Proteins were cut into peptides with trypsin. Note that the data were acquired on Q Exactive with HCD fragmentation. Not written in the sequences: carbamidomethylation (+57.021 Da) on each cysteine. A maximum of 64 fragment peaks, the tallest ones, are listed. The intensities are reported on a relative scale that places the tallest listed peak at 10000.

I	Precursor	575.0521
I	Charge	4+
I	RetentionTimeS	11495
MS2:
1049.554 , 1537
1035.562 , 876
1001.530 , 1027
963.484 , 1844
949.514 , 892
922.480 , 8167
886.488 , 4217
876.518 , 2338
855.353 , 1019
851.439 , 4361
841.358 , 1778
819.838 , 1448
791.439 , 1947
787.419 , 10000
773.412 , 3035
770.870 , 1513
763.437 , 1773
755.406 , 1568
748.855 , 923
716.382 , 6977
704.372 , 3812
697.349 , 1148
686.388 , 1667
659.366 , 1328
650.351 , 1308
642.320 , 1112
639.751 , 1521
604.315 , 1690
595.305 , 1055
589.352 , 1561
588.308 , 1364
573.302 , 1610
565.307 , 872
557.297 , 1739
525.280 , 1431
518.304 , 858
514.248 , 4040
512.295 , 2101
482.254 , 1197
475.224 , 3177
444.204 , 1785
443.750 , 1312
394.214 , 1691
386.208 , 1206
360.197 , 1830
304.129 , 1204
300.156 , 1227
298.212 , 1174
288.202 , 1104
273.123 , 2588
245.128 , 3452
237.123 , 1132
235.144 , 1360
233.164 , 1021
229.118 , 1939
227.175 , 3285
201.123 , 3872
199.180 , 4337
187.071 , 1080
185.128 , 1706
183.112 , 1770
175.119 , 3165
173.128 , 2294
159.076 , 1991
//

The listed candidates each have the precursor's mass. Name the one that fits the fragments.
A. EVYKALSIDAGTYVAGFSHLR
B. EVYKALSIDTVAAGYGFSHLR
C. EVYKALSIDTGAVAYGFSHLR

EVYKALSIDAGTYVAGFSHLR, candidate A. The number of matched b and y ions is 15 for A, 8 for B and 10 for C.

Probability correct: 0.99
Identified fragments: 175.119 (y1), 288.202 (y2), 512.295 (y4), 659.366 (y5), 716.382 (y6), 787.419 (y7), 394.214 (y7++), 886.488 (y8), 443.750 (y8++), 1049.554 (y9), 525.280 (y9++), 604.315 (y11++), 697.349 (y13++), 229.118 (b2), 791.439 (b7), 595.305 (y11-H2O++), 573.302 (b5-H2O), 686.388 (b6-H2O), 773.412 (b7-H2O), 1001.530 (b9-H2O), 565.307 (b11-H2O++), 201.123 (a2), 763.437 (a7), 300.156 (int(IDA))
Apparently also in the isolation window: LLAFDAVMLR, 2+, precursor 574.83. Ions: 227.175 (b2), 298.212 (b3), 589.352 (y5), 704.372 (y6), 851.439 (y7), 922.480 (y8), 1035.562 (y9)